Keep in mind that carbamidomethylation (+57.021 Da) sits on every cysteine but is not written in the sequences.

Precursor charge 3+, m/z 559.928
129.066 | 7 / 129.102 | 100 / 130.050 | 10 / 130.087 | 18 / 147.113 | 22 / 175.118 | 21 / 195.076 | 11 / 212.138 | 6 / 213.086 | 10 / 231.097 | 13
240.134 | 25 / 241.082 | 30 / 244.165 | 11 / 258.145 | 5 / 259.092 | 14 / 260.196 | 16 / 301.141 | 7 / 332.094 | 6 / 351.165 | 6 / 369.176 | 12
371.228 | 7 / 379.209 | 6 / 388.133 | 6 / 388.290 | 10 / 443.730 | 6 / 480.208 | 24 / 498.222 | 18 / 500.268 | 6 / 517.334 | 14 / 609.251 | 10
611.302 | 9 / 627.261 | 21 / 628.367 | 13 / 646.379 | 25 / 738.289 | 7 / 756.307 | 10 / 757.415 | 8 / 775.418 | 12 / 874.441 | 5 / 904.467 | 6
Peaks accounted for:
ion	m/z
y1-H2O	129.102
y1-NH3	130.087
y1	147.113
a2	231.097
int EK-H2O	240.134
b2-H2O	241.082
int EK	258.145
b2	259.092
y2	260.196
b3-H2O	369.176
int EKL	371.228
y6-H2O++	379.209
int EEE	388.133
y3	388.290
y7-H2O++	443.730
b4-H2O	498.222
int EEKL	500.268
y4	517.334
b5-H2O	627.261
y5-H2O	628.367
y5	646.379
b6-H2O	756.307
y6-H2O	757.415
y6	775.418
y7	904.467
Putative peptide: EEKEEEEEEEKLK [confident]
PTMs: none
Calculated monoisotopic mass: 1676.7629 Da
Cleavages seen: 8 of 12
Protein's organism: Rattus norvegicus

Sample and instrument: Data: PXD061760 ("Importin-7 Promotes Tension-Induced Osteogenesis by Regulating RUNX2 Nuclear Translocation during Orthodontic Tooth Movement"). The sample was sourced from Rattus norvegicus. Sample details: material: bone marrow mesenchymal stem cells (lysate); pull-down: anti-IPO7 antibody; extract: immunoprecipitate. Digestion enzyme: trypsin. Data were collected on Q Exactive. Charge deconvolution was applied to those fragments whose charge was readable.